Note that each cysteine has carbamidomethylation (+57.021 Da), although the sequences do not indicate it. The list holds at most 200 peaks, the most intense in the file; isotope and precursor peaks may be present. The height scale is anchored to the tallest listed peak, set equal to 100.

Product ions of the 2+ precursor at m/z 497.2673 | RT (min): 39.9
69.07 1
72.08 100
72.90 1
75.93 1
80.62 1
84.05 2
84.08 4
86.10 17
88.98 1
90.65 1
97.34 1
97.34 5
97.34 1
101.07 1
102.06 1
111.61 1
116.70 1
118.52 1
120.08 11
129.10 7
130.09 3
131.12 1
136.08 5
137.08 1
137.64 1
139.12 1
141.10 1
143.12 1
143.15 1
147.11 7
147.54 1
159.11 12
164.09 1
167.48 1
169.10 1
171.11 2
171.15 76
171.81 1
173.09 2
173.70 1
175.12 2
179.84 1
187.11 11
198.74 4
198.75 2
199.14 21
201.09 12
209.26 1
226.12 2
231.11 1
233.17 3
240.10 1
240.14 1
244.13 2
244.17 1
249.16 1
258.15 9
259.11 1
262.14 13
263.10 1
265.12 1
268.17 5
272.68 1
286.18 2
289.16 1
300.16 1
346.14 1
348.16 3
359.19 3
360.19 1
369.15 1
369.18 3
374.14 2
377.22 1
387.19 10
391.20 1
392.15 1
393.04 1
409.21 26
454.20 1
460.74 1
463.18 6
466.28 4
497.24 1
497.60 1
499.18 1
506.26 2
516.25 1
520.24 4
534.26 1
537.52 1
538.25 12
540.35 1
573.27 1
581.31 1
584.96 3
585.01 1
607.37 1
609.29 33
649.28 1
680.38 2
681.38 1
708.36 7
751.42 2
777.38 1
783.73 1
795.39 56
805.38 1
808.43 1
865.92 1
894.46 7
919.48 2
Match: VVSVAEFDK, 0.99
PTMs: none; Theoretical neutral mass: 992.5179 Da; Mass error: +2.2 ppm; Matched intensity: 83%; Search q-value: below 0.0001
Matched peaks:
ion	m/z
immonium V	72.08
immonium E-H2O	84.05
immonium K-NH3	84.08
immonium E	102.06
immonium F	120.08
y1-H2O	129.10
y1-NH3	130.09
int. VA-CO	143.12
y1	147.11
int. VS-CO	159.11
int. VS-H2O	169.10
int. VA	171.11
a2	171.15
int. AE-CO	173.09
int. VS	187.11
b2	199.14
int. AE	201.09
int. SVA-H2O	240.14
y2-H2O	244.13
int. SVA	258.15
y2	262.14
int. FD	263.10
b3-H2O	268.17
b3	286.18
int. VAE	300.16
int. AEF	348.16
int. EFD-H2O	374.14
int. SVAE	387.19
y3-H2O	391.20
int. EFD	392.15
y3	409.21
int. AEFD	463.18
y4-H2O	520.24
y4	538.25
y5	609.29
y6	708.36
y7-H2O	777.38
y7	795.39
y8	894.46

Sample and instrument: Cell pellets lysed in SDS/DTT with heating and sonication, FASP digestion with trypsin, desalted; nanoLC on a 50 cm C18 column with a 90 min gradient; Q Exactive data-dependent top-10 HCD. Recorded for this sample: organism: Treponema phagedenis; material: cell pellet. Proteolysis: trypsin. Measurements were performed with Q Exactive as the instrument.